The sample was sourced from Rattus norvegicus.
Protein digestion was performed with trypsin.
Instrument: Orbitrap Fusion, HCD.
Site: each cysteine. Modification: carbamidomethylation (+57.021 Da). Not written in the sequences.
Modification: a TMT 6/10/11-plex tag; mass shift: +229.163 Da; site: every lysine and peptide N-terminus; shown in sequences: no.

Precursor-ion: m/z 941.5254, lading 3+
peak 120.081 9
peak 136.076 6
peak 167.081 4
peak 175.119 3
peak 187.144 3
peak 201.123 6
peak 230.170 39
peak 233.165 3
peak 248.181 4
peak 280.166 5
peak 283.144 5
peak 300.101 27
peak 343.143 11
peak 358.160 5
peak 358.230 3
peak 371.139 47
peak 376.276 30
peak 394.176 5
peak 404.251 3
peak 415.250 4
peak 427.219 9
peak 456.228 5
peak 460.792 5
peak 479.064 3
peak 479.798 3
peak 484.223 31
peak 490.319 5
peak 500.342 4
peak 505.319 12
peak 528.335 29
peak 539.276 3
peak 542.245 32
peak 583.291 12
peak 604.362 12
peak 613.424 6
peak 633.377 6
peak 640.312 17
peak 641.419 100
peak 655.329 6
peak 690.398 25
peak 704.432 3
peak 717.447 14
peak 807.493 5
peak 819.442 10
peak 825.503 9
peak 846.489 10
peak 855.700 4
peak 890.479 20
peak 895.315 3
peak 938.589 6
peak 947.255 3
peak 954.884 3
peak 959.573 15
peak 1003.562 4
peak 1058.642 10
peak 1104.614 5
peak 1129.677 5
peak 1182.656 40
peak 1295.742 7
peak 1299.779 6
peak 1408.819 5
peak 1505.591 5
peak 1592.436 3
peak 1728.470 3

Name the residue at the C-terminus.
K (lysine).

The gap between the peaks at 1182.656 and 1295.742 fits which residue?
Difference 113.086, in line with leucine or isoleucine (L/I) (residue mass 113.084).

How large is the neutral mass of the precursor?
Evaluating 3 × (m/z − 1.00728) gives 2821.554 Da.

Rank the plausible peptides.
QGLLPSLEDLLFYTIAEGQEK
Posterior probability: 99%

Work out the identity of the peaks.
120.081: imm F; 136.076: imm Y; 201.123: internal SL; 230.170: intact tag; 358.160: internal LED; 358.230: b1; 376.276: y1; 415.250: b2; 427.219: internal PSLE; 500.342: a3; 505.319: y2; 528.335: b3; 542.245: internal PSLED; 613.424: a4; 633.377: y3; 641.419: b4; 655.329: internal PSLEDL; 690.398: y4; 807.493: b6-H2O; 819.442: y5; 825.503: b6; 890.479: y6; 938.589: b7; 1003.562: y7; 1104.614: y8; 1182.656: b9; 1295.742: b10; 1408.819: b11

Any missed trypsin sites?
None.